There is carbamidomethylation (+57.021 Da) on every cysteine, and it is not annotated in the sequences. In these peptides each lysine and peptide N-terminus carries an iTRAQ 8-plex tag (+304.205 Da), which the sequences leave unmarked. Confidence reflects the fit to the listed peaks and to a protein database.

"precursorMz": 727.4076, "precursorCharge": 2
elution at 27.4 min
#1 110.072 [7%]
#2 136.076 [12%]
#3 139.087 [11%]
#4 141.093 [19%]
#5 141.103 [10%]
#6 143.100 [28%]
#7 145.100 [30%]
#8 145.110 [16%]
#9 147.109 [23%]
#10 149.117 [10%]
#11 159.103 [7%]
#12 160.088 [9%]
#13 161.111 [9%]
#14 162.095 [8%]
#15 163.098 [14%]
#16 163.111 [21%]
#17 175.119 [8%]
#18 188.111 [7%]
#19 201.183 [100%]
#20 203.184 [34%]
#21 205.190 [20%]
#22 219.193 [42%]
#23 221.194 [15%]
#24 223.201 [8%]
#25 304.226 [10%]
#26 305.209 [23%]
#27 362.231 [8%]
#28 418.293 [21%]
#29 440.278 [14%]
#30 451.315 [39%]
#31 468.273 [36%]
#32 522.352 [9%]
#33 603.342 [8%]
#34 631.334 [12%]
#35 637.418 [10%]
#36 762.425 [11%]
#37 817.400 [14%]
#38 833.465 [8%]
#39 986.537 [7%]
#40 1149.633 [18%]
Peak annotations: imm Y (136.076); whole tag (305.209); a1 (440.278); y1 (451.315); b1 (468.273); a2 (603.342); b2 (631.334); y3 (637.418); b4 (817.400); y6 (986.537)
Possible sequences:
- YYADSVK - probable, 90%
Modifications: only the fixed ones
Share of listed intensity explained: 25%
Backbone bonds with an ion: 4 of 6
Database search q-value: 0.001
Measured neutral mass: 1452.801 Da

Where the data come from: Sample origin: Homo sapiens. Sample conditions: material: uterosacral ligament connective tissue. The proteins had been digested by trypsin. Instrument used: Q Exactive.